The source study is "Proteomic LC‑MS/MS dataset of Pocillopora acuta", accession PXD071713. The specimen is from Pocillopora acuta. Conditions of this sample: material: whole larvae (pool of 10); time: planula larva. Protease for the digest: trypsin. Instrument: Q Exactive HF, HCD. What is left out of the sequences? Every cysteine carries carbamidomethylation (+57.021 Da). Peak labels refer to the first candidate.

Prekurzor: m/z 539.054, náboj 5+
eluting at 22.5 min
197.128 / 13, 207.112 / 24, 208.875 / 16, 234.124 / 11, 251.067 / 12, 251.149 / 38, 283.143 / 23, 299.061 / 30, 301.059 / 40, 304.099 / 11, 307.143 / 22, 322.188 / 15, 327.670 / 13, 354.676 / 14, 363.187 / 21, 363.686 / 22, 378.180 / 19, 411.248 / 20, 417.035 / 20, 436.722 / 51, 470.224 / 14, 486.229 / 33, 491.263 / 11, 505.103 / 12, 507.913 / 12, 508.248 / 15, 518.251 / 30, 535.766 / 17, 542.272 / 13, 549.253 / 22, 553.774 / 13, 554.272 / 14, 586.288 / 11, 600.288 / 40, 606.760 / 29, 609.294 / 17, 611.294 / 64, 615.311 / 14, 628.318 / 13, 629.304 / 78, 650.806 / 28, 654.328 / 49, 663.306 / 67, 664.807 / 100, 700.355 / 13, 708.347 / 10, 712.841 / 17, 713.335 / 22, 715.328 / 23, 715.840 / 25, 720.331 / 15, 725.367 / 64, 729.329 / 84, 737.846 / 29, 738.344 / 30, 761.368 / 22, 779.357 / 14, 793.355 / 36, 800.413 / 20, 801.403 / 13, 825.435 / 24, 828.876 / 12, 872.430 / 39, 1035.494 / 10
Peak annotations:
m/z 411.248: y3+ +HVR
m/z 654.328: y5+ +NE
m/z 327.670: y5++
m/z 725.367: y6+ +A
m/z 363.187: y6++
m/z 872.430: y7+ +F
m/z 436.722: y7++
m/z 1035.494: y8+ +Y
m/z 518.251: y8++
m/z 553.774: y9++ +A
m/z 486.229: b4+
m/z 535.766: b9++
m/z 600.288: b10++ +E
m/z 664.807: b11++ +E
m/z 729.329: b12++ +E
m/z 793.355: b13++ +Q
m/z 828.876: b14++ +A
m/z 708.347: y6-NH3+
m/z 354.676: y6-NH3++
m/z 609.294: y10-NH3++
m/z 737.846: y12-H2O++
m/z 738.344: y12-NH3++
m/z 720.331: b12-H2O++
m/z 554.272: y9++ 13C
Possible identities:
  AREELEARDEEEQAYFANEHVR, probability 0.99
Modified residues: none | Monoisotopic mass: 2690.2321 Da | Matched intensity: 46% | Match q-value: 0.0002 | Precursor neutral mass: 2690.234 Da | Order not shown by the fragments: A1-E4, L5-D9, N18-E19, H20-R22